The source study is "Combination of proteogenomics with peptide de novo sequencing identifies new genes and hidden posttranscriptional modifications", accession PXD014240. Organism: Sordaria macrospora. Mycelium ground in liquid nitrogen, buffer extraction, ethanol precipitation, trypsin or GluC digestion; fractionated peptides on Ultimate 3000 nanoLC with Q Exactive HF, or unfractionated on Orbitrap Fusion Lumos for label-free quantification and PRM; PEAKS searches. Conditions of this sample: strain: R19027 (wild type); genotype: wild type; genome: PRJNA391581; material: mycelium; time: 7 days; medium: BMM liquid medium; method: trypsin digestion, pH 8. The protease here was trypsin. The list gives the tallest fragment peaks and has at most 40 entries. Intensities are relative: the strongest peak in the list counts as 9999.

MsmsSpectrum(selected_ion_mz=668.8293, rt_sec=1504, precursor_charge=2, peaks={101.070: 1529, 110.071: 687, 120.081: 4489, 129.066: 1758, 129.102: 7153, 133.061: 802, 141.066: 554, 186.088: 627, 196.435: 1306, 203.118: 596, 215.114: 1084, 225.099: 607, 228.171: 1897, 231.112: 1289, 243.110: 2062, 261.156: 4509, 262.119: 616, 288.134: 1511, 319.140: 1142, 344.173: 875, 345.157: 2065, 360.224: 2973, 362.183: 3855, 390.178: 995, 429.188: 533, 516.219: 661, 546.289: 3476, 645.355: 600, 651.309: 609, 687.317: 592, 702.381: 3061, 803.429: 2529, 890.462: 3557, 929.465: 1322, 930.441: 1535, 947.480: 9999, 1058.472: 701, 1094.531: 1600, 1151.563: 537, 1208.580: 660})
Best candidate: GAGGFGSTGVGEVKN (0.99)
PTMs: none
Monoisotopic mass: 1335.6419 Da
Error: +1.6 ppm
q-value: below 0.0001
Source protein: Deoxyuridine 5'-triphosphate nucleotidohydrolase (SMACR_04883, A0A8S8ZXY1)
Protein's organism: Sordaria macrospora
Order not shown by the fragments: G1-A2, G11-E12
Ion assignments:
947.480: y10+
261.156: y2+
120.081: imm F
362.183: a5+
890.462: y9+
546.289: y5+
702.381: y7+
360.224: y3+
803.429: y8+
243.110: b4+
228.171: int(VK)
129.066: b2+
930.441: y10-NH3+
101.070: a2+
929.465: y10-H2O+
319.140: int(GGFG)
215.114: a4+
390.178: b5+
133.061: y1+
516.219: b7-H2O+
1208.580: y13+
186.088: b3+
262.119: int(GGF)
225.099: b4-H2O+
645.355: y6+
1151.563: y12+
429.188: b6-H2O+